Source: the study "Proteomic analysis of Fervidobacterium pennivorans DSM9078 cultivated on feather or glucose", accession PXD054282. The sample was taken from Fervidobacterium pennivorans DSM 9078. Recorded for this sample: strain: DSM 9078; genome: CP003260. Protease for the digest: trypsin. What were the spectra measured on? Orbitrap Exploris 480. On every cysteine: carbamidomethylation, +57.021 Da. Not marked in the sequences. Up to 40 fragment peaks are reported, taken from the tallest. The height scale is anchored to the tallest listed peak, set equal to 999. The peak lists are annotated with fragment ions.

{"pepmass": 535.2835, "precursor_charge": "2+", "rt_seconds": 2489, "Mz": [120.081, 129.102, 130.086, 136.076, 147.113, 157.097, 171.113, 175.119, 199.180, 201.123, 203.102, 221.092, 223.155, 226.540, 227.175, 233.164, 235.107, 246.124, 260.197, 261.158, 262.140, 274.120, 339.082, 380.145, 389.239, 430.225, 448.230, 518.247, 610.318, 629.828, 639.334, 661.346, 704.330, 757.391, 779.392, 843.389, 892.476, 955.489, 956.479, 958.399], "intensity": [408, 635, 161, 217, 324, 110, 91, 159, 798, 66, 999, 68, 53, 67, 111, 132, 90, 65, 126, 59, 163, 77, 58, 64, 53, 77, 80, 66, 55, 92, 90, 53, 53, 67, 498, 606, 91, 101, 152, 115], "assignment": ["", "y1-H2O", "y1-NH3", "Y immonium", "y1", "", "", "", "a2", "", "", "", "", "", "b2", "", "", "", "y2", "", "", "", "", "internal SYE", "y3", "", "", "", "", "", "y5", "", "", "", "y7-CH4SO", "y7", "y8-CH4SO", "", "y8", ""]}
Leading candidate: IIGM(+15.99)SYEIK
Estimated confidence: 0.99
Formula: C48H80N10O15S
Matched intensity: 53%
Bond coverage: 6 of 8
Protein: Elongation factor Tu (tuf, H9UD99)
Position in protein: 248-256
Observed mass: 1068.552 Da
Order not fixed by the main ion series: G3-M4, S5-Y6